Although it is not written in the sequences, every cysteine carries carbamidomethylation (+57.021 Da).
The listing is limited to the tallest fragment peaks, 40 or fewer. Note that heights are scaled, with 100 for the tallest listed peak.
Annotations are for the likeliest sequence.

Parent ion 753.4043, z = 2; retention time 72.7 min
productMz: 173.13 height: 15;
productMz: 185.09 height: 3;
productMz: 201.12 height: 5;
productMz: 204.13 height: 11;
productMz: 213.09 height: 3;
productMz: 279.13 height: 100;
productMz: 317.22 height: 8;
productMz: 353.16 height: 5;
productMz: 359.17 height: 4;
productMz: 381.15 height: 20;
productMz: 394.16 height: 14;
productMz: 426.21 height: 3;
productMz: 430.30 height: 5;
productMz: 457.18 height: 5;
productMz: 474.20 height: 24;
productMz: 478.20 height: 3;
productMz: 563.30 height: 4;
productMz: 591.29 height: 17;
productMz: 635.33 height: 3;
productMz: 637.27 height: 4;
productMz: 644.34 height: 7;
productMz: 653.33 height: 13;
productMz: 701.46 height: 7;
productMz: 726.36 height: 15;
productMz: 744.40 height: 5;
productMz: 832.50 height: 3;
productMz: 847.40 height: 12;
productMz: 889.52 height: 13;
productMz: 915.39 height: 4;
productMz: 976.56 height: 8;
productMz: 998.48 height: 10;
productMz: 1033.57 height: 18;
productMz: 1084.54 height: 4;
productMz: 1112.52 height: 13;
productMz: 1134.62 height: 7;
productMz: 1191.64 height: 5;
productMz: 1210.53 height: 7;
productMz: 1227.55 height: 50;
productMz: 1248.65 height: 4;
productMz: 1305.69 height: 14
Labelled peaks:
- 173.13: a(2)
- 201.12: b(2)
- 204.13: y(2)
- 317.22: y(3)
- 430.30: y(4)
- 644.34: y(15)-H2O²⁺
- 701.46: y(7)
- 744.40: prec-H2O²⁺
- 832.50: y(8)
- 889.52: y(9)
- 976.56: y(10)
- 1033.57: y(11)
- 1134.62: y(12)
- 1191.64: y(13)
- 1305.69: y(15)
Leading candidate: SLGGGTGSGMGTLLLGK
Posterior probability: 99%
Modified residues: none; Elemental formula: C63H112N18O22S; Calculated mass: 1504.7919 Da; Bonds covered: 11 of 16; Stretches of unproven order: S1-L2, G11-L13, G16-K17

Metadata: Digestion of the proteins employed trypsin. Spectra from Orbitrap Fusion Lumos, fragmentation method HCD.